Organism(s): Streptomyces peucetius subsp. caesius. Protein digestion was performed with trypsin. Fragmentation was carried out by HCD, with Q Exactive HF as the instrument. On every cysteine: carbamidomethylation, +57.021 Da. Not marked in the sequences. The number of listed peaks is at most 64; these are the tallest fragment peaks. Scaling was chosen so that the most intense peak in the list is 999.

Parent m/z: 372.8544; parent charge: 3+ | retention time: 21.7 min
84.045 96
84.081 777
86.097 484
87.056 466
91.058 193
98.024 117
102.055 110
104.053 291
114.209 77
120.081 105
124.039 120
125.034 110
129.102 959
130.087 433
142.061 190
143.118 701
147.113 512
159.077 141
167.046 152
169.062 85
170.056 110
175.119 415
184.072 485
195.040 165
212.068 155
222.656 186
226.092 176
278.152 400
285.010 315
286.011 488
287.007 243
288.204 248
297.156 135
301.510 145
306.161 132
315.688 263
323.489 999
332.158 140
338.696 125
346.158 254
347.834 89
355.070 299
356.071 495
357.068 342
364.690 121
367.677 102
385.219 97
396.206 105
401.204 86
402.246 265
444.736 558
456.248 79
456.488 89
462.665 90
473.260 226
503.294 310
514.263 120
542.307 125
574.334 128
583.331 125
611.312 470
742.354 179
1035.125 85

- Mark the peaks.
  immonium E-18 84.045; immonium K-17 84.081; immonium L/I 86.097; a1 87.056; immonium E 102.055; immonium M 104.053; y1-18 129.102; y1-17 130.087; y1 147.113; b2-17 212.068; y2 278.152; y5^2+ 338.696; int(DRL) 385.219; y6^2+ 396.206; y7^2+ 444.736; int(DRLE) 514.263; int(PDRLE) 611.312; int(PDRLEM) 742.354

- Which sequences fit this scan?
  #1 NNPDRLEMK (confidence 99%)

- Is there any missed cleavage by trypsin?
  The missed-cleavage count is 1, with no cut after R5.